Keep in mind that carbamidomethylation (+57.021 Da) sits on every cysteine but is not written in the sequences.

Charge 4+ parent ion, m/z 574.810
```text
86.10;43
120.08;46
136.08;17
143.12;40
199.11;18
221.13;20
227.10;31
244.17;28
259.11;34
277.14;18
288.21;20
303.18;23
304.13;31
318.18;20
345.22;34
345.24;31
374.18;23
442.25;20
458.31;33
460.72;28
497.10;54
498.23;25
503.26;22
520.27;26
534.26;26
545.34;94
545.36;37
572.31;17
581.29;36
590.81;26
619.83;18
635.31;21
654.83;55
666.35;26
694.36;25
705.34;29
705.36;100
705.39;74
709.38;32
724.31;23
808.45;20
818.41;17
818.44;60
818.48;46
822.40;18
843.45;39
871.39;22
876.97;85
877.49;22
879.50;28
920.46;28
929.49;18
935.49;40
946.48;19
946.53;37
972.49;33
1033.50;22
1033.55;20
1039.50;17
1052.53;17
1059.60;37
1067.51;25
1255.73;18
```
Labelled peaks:
86.10  immonium L/I
120.08  immonium F
143.12  a2
288.21  y2
318.18  b3
345.22  y3
458.31  y4
498.23  internal PERD
545.34  y5
705.36  y6
709.38  y18³⁺
818.44  y7
876.97  y15²⁺
929.49  y8-NH3
946.53  y8
1052.53  b19-H2O²⁺
1059.60  y9
1255.73  y11
Top candidate: GIFPEPERDPVIQICSLGLR
How sure: firm
Alternatives: nothing close
Matched intensity: 38%
Backbone bonds with an ion: 12 of 19
Protein: DNA polymerase delta catalytic subunit (POLD1, P28340)
Residues: 324-343
Protein's organism: Homo sapiens
Measured neutral mass: 2295.211 Da
Residues the ladder does not order: G1-I2, P4-E5, P6-D9, P10-V11, L19-R20

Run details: Taxon: Homo sapiens. Tryptic peptides from 4 µg cell lysate, injected onto 2 m monolithic silica C18 capillary column (100 µm i.d.), 8 h gradient at 500 nL/min, TripleTOF 5600. The sample: material: induced pluripotent stem cells; strain: 32R1-P32. Enzyme: trypsin. For these measurements the instrument was TripleTOF 5600.